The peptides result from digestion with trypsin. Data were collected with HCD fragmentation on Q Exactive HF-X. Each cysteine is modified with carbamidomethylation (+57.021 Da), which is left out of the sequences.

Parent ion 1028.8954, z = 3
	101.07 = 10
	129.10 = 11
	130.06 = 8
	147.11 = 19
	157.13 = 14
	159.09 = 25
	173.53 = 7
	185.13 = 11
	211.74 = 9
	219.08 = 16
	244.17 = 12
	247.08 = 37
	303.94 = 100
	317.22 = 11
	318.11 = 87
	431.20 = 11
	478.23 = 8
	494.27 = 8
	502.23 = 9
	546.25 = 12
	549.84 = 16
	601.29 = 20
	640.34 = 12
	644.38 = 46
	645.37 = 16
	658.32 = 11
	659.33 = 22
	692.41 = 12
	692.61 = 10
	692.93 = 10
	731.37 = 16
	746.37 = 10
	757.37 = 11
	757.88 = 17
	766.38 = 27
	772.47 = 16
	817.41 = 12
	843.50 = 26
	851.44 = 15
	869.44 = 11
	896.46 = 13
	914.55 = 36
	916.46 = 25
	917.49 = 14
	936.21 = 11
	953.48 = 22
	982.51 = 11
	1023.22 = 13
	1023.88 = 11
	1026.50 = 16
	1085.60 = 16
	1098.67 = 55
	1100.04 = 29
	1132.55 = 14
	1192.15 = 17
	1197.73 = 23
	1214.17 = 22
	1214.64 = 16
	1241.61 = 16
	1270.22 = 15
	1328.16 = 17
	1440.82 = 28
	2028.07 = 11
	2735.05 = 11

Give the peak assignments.
- 147.11: y(1)
- 644.38: y(6)
- 772.47: y(7)
- 843.50: y(8)
- 914.55: y(9)
- 1098.67: y(11)
- 549.84: y(11)++
- 1197.73: y(12)
- 692.41: y(13)++
- 1440.82: y(14)
- 1270.22: y(25)++
- 546.25: b(4)
- 659.33: b(5)
- 746.37: b(6)
- 817.41: b(7)
- 916.46: b(8)
- 1132.55: b(10)
- 766.38: b(14)++
- 851.44: b(16)++
- 129.10: y(1)-H2O
- 601.29: b(11)-H2O++
- 658.32: b(12)-NH3++
- 757.37: b(14)-H2O++
- 757.88: b(14)-NH3++
- 1023.22: parent-NH3+++
- 157.13: internal AL-CO
- 185.13: internal AL
- 101.07: immonium Q
- 159.09: immonium W

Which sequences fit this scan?
FFNHLSAVSESIQALGWVALAAKPGPFVK
ID confidence: very high

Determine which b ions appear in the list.
b4, b5, b6, b7, b8, b10, b14 and b16.

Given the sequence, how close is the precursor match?
Since the calculated m/z is 1028.8938, the error works out to +1.5 ppm.

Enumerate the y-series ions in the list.
y1, y6, y7, y8, y9, y11, y12, y13, y14 and y25.